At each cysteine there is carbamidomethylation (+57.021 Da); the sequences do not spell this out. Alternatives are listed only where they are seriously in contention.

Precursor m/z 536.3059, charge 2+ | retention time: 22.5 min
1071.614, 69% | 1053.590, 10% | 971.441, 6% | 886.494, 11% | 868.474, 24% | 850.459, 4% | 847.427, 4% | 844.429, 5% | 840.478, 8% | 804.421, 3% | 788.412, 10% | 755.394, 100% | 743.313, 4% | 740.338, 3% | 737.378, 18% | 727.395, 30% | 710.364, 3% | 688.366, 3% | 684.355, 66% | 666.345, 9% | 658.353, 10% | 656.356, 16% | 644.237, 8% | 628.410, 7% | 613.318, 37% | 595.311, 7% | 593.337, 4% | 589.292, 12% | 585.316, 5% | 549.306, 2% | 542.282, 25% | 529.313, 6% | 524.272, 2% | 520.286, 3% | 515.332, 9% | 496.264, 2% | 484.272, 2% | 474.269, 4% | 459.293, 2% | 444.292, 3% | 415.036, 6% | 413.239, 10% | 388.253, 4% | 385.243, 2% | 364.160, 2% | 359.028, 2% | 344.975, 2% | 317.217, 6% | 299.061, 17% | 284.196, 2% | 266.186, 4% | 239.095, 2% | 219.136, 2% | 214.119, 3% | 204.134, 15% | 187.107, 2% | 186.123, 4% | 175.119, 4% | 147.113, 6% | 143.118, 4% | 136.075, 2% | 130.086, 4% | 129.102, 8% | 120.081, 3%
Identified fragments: 129.10: y1-H2O, 130.09: y1-NH3, 147.11: y1, 186.12: y2-H2O, 187.11: y2-NH3, 204.13: y2, 214.12: internal AAA, 266.19: b2-H2O, 284.20: b2, 317.22: y3, 385.24: a3, 388.25: y4, 413.24: b3, 459.29: y5, 524.27: b4-H2O, 542.28: b4, 595.31: b5-H2O, 613.32: b5, 656.36: a6, 666.35: b6-H2O, 684.36: b6, 727.40: a7, 737.38: b7-H2O, 755.39: b7, 788.41: y8, 840.48: a8, 850.46: b8-H2O, 868.47: b8
Putative peptide: (ac)-LKEEAAALGK, 0.90
Modified residues: acetylation on the N-terminus
Calculated monoisotopic mass: 1070.5972 Da
Precursor mass error: +0.1 ppm
Explained intensity: 64%
Observed mass: 1070.597 Da
Stretches of unproven order: L1-K2

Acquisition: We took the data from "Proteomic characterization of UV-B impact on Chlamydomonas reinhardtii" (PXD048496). Source organism: Chlamydomonas reinhardtii. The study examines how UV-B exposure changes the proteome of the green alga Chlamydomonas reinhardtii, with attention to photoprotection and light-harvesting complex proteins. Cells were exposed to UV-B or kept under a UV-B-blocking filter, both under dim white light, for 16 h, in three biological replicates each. Recorded for this sample: material: cells, membrane-enriched pellet; treatment: UV-B; time: 16 h; medium: High Salt Medium. Proteins were digested with trypsin. MS/MS acquired on Q Exactive HF.